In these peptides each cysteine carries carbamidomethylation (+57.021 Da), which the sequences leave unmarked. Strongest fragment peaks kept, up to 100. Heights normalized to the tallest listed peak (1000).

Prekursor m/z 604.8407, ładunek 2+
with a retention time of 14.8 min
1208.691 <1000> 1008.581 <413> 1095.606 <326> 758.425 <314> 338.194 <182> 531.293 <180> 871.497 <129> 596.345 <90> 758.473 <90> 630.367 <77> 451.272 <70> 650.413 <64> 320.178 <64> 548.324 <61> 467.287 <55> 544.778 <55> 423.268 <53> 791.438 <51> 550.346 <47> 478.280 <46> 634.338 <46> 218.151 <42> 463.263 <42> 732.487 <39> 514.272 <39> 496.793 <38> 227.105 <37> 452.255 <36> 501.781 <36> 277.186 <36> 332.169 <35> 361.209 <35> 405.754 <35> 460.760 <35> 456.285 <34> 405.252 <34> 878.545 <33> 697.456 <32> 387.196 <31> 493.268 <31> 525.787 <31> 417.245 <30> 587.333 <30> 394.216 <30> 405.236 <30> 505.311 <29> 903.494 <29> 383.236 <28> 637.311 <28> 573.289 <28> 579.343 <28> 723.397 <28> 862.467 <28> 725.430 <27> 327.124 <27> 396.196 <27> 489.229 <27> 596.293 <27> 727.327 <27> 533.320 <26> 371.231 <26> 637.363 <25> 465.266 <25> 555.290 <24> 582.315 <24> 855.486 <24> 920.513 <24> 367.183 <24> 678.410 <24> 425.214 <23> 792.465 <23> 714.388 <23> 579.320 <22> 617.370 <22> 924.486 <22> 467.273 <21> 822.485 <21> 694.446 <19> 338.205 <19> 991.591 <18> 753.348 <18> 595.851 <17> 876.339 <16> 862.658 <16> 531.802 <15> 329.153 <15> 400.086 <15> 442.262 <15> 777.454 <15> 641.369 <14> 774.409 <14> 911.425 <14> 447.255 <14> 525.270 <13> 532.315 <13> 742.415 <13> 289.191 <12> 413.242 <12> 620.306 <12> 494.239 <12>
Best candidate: ISHIQVNQAAK
Match probability: 0.99
Could also be: none
Formula: C52H89N17O16
Calculated mass: 1207.6673 Da
Precursor error: -0.4 ppm
Bonds covered: 10 of 10
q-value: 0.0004
Peptide ends: one end was not made by the enzyme
Marked peaks: 1208.691 (precursor), 1008.581 (y9), 1095.606 (y10), 758.425 (y7), 531.293 (y5), 871.497 (y8), 596.345 (precursor-NH3^2), 630.367 (y6), 451.272 (b4), 320.178 (b3-H2O), 478.280 (int HIQV), 218.151 (y2), 514.272 (y5-NH3), 460.760 (b8^2), 417.245 (y4), 903.494 (b8-NH3), 920.513 (b8), 678.410 (b6), 579.320 (b5), 595.851 (precursor-H2O^2), 531.802 (b10^2), 289.191 (y3)

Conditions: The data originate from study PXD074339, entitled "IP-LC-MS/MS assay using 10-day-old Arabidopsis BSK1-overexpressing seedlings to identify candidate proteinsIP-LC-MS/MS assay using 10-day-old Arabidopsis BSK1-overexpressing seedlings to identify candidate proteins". Sample species: Arabidopsis thaliana. Experimental condition: material: seedlings; time: 10 days; extract: anti-GFP immunoprecipitation. Cleavage enzyme: trypsin. Spectra were recorded on timsTOF Pro using CID fragmentation.